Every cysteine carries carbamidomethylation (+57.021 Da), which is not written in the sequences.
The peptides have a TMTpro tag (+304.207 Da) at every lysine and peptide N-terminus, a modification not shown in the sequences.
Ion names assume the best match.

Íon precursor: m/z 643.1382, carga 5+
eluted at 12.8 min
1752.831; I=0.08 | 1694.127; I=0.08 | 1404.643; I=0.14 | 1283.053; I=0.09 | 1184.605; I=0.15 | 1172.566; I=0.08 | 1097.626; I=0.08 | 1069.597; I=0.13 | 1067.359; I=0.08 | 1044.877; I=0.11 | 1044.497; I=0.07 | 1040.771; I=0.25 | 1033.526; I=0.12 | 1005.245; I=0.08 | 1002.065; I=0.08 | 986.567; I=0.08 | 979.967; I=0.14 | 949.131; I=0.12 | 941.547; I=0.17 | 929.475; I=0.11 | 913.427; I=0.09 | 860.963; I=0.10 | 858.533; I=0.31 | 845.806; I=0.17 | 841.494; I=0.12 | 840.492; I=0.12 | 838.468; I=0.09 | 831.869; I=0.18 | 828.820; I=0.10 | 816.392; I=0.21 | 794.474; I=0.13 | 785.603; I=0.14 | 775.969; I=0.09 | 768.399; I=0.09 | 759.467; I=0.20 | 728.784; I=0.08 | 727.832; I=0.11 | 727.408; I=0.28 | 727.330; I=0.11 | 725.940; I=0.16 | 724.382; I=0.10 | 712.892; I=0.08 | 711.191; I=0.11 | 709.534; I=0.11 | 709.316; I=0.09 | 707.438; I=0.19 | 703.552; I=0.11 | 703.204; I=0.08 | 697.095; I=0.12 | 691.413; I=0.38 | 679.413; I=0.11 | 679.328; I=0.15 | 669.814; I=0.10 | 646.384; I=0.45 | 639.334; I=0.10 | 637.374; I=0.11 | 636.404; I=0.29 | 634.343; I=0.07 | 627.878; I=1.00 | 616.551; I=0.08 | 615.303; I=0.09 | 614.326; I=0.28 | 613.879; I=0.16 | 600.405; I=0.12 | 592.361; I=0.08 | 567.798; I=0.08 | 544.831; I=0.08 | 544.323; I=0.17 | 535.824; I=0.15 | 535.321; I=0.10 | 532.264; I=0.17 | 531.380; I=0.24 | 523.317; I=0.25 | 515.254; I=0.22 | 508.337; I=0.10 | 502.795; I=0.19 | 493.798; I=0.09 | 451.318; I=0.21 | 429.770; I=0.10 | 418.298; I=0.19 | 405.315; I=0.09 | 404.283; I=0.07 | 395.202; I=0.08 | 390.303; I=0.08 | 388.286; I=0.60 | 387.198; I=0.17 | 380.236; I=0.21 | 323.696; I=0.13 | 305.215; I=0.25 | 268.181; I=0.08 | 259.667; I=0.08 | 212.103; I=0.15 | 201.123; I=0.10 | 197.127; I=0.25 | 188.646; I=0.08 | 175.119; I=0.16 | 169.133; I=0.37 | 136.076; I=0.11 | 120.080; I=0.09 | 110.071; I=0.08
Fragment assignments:
ion	m/z
imm(H)	110.071
imm(F)	120.080
imm(Y)	136.076
y1	175.119
cleaved tag	305.215
a1	390.303
y3	395.202
b1	418.298
b2	531.380
y4	532.264
b5^2	627.878
y5	679.328
b3	691.413
internal CMK	724.382
b7^2	725.940
y6	816.392
y13^2	831.869
y7	929.475
y8	1044.497
y9	1172.566
y11	1404.643
Call: LLCMKPVVEETMQDIHFHYGR
Estimated confidence: very high
Modifications: only the fixed ones
Chemical formula: C131[13C]14H229N33[15N]4O38S3
Mass error: -2.8 ppm
Share of listed intensity explained: 26%
Backbone bonds with an ion: 15 of 20
From protein: Antiviral innate immune response effector IFIT1 (IFIT1, P09914)
Organism: Homo sapiens

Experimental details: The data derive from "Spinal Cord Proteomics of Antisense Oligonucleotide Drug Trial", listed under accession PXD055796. Sample species: Homo sapiens. Sample details: run type: fraction series; material: spinal cord tissue; extract: high-pH reversed-phase peptide fraction; fraction: 23. Protease used: trypsin. Recorded with HCD fragmentation (instrument: Orbitrap Astral).